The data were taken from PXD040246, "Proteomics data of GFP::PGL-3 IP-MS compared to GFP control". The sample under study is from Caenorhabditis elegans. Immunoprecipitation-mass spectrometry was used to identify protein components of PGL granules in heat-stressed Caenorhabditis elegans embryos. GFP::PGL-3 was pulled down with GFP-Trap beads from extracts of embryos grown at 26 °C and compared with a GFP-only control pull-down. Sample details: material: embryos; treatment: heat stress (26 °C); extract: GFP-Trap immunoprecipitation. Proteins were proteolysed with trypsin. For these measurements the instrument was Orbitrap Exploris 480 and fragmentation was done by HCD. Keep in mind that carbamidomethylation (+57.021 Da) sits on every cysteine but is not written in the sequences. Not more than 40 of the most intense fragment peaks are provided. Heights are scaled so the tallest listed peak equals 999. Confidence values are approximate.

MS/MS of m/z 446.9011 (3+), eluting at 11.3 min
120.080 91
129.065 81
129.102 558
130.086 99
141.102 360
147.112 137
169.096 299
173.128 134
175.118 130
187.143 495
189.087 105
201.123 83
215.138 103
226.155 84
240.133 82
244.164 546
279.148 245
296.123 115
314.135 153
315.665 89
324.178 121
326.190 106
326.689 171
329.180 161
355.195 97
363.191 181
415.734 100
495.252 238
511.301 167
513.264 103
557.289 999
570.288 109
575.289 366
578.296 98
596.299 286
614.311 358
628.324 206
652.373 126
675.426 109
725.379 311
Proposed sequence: KEAPSTPAPSEPK 0.99
Mods: none
Chemical formula: C58H95N15O21
Precursor error: -0.9 ppm
Bonds covered: 7 of 12
Species: Caenorhabditis elegans
Observed mass: 1337.681 Da
Order not fixed by the main ion series: K1-A3, P4-S5, P9-E11
Annotated peaks:
  129.102 y1-H2O+
  130.086 y1-NH3+
  141.102 internal-AP-CO
  147.112 y1+
  169.096 internal-AP
  189.087 internal-ST
  226.155 y2-H2O+
  240.133 b2-H2O+
  244.164 y2+
  279.148 y5++
  296.123 internal-PSE-H2O
  314.135 internal-PSE
  329.180 b3+
  355.195 y3-H2O+
  363.191 y7++
  495.252 b5-H2O+
  513.264 b5+
  557.289 y5+
  596.299 b6-H2O+
  614.311 b6+
  628.324 y6+
  725.379 y7+